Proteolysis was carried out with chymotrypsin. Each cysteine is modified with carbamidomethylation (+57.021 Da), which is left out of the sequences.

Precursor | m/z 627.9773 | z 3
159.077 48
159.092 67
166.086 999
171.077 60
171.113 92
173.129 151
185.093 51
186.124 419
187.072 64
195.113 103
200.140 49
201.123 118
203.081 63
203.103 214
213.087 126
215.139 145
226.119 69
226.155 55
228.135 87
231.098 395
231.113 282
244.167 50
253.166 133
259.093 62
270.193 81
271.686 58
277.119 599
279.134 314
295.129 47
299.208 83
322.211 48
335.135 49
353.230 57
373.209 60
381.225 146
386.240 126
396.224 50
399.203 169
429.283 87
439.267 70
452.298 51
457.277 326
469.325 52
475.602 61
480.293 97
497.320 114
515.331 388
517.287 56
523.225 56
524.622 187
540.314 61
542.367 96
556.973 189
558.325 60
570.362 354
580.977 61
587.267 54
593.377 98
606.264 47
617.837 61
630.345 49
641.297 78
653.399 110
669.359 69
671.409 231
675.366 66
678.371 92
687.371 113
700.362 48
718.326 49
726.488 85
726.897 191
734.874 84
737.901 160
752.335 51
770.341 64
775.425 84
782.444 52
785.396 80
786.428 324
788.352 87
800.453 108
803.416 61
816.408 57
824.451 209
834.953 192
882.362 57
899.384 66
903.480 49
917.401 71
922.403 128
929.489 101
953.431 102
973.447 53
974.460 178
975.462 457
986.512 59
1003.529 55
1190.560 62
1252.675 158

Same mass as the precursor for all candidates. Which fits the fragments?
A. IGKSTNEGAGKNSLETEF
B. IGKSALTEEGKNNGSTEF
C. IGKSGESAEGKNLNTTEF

B, i.e. IGKSALTEEGKNNGSTEF. Matches among the b and y ions: 6 for A, 14 for B and 5 for C.

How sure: very strong
Explained peaks: y1 +F (166.086), y2 +E (295.129), y9 (953.431), y11²⁺ +EE (606.264), b2 +IG (171.113), b3 +K (299.208), b4 +S (386.240), b5 +A (457.277), b6 +L (570.362), b7 +T (671.409), b8 +E (800.453), b9 +E (929.489), b10 +G (986.512), b14²⁺ (700.362), y2-H2O (277.119), b5-H2O (439.267), b7-H2O (653.399), b8-H2O (782.444), b15-H2O²⁺ (734.874), b16-H2O²⁺ (785.396), a5 (429.283), a6 (542.367), internal-SALT (373.209)